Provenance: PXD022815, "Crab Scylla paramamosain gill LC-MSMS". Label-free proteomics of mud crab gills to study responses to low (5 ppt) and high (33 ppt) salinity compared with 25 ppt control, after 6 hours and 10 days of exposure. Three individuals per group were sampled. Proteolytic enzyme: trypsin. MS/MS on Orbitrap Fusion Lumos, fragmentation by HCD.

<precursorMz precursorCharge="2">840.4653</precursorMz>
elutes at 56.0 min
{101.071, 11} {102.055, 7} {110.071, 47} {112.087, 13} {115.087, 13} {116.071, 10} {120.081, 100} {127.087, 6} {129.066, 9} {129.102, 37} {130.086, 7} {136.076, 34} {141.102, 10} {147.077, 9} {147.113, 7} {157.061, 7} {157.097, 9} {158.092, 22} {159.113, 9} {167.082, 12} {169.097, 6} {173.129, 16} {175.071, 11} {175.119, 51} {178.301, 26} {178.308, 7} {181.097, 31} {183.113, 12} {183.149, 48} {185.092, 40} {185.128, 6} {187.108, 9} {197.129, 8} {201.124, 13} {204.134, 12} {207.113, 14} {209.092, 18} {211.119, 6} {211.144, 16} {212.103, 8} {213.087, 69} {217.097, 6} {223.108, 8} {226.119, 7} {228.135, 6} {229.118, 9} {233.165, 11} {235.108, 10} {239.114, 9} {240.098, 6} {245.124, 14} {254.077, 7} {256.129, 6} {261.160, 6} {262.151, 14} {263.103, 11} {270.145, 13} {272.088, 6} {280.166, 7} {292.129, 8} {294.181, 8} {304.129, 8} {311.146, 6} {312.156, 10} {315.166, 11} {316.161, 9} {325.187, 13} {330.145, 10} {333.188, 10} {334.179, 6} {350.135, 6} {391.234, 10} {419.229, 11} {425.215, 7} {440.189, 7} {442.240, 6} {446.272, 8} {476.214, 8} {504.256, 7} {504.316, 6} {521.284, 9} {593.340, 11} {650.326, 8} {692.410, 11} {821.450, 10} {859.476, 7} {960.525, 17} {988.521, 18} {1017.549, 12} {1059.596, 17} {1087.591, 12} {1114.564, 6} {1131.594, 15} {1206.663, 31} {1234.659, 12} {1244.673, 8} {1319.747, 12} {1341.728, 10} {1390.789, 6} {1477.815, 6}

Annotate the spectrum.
{"175.119": "y1+ +R", "262.151": "y2+ +S", "333.188": "y3+ +A", "446.272": "y4+ +I", "593.340": "y5+ +F", "692.410": "y6+ +V", "821.450": "y7+ +E", "209.092": "b2+ +[Gln->pyro-Glu]-QP", "419.229": "b4+ +LP", "859.476": "b8+", "988.521": "b9+ +E", "1087.591": "b10+ +V", "1234.659": "b11+ +F", "158.092": "y1-NH3+", "245.124": "y2-NH3+", "316.161": "y3-NH3+", "960.525": "y8-NH3+", "1017.549": "y9-NH3+", "1131.594": "y10-NH3+", "1244.673": "y11-NH3+", "1341.728": "y12-NH3+", "181.097": "a2+", "294.181": "a3+", "391.234": "a4+", "1059.596": "a10+", "1206.663": "a11+", "325.187": "internal-PLN", "442.240": "internal-GREV", "101.071": "imm Q", "102.055": "imm E", "112.087": "imm R-NH3", "120.081": "imm F"}

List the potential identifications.
[Gln->pyro-Glu]-QPLPLNGREVFIASR (secure, 99%)

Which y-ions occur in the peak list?
y1, y2, y3, y4, y5, y6 and y7.

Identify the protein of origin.
Carbonic anhydrase (O3P69_006338, A0AAW0U2T6), residues 436 to 450.

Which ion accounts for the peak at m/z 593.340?
You are looking at y5+ at m/z 593.340, which corresponds to the last 5 residues (FIASR), charge 1+.